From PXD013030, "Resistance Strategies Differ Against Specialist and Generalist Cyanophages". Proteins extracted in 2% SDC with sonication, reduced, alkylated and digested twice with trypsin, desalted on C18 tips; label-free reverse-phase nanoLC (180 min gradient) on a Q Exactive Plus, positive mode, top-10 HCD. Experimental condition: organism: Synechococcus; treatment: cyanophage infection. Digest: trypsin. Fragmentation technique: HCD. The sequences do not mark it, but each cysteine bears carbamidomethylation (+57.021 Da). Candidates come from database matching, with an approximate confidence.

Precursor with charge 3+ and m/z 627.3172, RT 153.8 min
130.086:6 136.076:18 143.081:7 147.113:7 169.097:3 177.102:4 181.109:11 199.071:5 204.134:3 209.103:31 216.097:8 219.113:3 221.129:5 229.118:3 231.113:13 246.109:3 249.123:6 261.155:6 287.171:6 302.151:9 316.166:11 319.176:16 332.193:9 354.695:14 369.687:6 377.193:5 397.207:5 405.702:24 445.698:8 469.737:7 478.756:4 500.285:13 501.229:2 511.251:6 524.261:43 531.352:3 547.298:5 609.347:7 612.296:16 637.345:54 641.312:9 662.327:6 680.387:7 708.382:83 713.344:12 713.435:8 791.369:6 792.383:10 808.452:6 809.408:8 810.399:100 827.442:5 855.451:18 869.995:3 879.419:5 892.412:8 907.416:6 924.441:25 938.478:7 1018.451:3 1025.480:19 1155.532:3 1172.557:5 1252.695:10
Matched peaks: 147.113 [y1 +K], 397.207 [y3 +SY], 511.251 [y4 +N], 612.296 [y5 +T], 713.344 [y6 +T], 810.399 [y7 +P], 405.702 [y7++], 924.441 [y8 +N], 1025.480 [y9 +T], 1172.557 [y10 +F], 209.103 [b2 +HA], 377.193 [b4 +PA], 524.261 [b5 +F], 637.345 [b6 +L], 319.176 [b6++], 708.382 [b7 +A], 354.695 [b7++], 855.451 [b8 +F], 478.756 [b9++ +T], 130.086 [y1-NH3], 792.383 [y7-H2O], 907.416 [y8-NH3], 1155.532 [y10-NH3], 938.478 [b9-H2O], 181.109 [a2], 609.347 [a6], 680.387 [a7], 169.097 [internal AP], 216.097 [internal TN], 219.113 [internal AF], 221.129 [internal FT-CO], 231.113 [internal FT-H2O], 249.123 [internal FT], 316.166 [internal PAF], 500.285 [internal PAFLA], 501.229 [internal PTTNS], 136.076 [immonium Y]
Best hit: HAPAFLAFTNPTTNSYK
Reliability: 99%
Not ruled out: none
Calculated monoisotopic mass: 1878.9264 Da | Bond coverage: 13 of 16 | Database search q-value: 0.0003 | Neutral mass: 1878.930 Da | Residues whose order the peaks leave open: H1-A2, P3-A4, S15-Y16